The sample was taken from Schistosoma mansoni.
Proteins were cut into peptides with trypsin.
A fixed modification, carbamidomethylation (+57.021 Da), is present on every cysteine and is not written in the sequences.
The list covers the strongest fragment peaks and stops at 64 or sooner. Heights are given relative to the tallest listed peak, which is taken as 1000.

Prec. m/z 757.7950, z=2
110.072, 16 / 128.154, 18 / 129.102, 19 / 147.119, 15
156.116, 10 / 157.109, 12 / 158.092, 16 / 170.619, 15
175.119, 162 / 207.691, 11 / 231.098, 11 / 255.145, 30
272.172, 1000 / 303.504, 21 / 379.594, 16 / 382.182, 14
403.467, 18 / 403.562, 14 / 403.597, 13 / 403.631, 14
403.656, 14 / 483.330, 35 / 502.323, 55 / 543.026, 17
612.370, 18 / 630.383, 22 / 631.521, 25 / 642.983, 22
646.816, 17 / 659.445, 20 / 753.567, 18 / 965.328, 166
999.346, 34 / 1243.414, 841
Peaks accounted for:
157.109 y1-H2O
158.092 y1-NH3
175.119 y1
255.145 y2-NH3
272.172 y2
999.346 b8
1243.414 b10
Leading candidate: YDCSDRSDEDPR
Confidence in the match: probable
Mods: only the fixed ones | Formula: C58H87N19O27S | Mass error: +1.0 ppm | Intensity explained: 76% | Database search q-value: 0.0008 | Order not fixed by the main ion series: Y1-D8, E9-D10